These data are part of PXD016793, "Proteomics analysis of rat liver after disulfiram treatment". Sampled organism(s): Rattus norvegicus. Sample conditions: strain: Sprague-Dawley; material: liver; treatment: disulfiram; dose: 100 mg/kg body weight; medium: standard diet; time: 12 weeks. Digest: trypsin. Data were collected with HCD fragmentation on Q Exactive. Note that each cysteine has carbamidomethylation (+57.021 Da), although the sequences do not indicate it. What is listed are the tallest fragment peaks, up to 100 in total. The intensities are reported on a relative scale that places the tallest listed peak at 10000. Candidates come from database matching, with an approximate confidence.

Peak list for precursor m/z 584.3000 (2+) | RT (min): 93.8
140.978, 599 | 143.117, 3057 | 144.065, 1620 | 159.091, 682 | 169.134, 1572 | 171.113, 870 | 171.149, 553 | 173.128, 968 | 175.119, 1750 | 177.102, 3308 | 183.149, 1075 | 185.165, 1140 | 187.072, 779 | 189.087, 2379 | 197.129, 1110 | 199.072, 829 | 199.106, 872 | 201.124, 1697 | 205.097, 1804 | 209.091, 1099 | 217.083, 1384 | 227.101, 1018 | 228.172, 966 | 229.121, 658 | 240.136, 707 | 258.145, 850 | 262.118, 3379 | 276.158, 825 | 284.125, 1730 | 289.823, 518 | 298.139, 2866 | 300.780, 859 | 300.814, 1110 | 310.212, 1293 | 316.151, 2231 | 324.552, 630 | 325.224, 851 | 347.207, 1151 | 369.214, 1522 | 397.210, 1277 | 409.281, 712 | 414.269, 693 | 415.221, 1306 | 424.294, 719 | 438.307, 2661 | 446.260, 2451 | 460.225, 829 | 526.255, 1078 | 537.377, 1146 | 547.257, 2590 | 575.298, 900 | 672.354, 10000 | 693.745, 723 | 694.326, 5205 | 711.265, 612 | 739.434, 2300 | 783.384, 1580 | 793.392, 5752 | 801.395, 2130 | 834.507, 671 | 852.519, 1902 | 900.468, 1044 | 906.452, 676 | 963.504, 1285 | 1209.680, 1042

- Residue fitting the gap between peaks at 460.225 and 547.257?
  The residue mass of serine (S) is 87.032, which matches the gap of 87.032.

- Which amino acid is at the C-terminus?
  Arginine [R].

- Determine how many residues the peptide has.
  Residues: 11.

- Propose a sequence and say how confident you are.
  GFGIVFSNGNR, 99%

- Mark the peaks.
  793.392 = y7, 694.326 = y6, 262.118 = b3, 177.102 = a2, 547.257 = y5, 205.097 = b2, 175.119 = y1, 963.504 = y9, 575.298 = precursor-H2O(2+), 460.225 = y4
Another precursor seems to contribute: DTVVKPVIVEPEGIEK (3+, m/z 584.67): 217.083 = b2, 316.151 = b3, 415.221 = b4, 446.260 = y4, 672.354 = y6, 739.434 = b7, 801.395 = y7, 852.519 = b8, 900.468 = y8